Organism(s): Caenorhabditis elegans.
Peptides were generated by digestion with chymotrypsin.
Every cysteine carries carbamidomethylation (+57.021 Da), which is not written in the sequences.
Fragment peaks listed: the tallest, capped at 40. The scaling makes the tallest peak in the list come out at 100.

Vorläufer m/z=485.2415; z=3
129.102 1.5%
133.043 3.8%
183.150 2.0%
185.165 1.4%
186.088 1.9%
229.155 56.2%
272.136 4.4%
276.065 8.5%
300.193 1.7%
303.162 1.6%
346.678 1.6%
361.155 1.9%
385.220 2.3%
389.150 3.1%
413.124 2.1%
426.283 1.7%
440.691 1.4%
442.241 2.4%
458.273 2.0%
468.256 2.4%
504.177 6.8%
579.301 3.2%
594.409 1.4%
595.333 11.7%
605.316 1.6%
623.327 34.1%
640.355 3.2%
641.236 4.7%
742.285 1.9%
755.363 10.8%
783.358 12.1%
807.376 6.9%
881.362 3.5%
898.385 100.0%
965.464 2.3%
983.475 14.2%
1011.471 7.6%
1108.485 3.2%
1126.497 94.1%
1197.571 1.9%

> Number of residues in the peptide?
12 residues in total.

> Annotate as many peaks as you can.
229.16 -> y2, 272.14 -> b2, 385.22 -> b3, 623.33 -> b5, 783.36 -> b6, 898.39 -> b7, 1011.47 -> b8, 1126.50 -> b9, 468.26 -> b4-18, 605.32 -> b5-18, 303.16 -> b5-18^2+, 881.36 -> b7-17, 440.69 -> b7-18^2+, 1108.49 -> b9-18, 595.33 -> a5, 755.36 -> a6, 983.48 -> a8, 276.07 -> int(CD), 389.15 -> int(CDI), 413.12 -> int(HCD), 504.18 -> int(CDID), 133.04 -> immonium C(cam)

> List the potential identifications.
RDLTHCDIDVPL [almost certain]

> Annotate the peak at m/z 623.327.
You are looking at b5 at m/z 623.327, which corresponds to the first 5 residues (RDLTH), charge 1+.

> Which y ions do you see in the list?
y2.

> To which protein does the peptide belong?
Arylesterase (poml-4, Q2V071), residues 352 to 363; number of other genes with the same peptide: 1.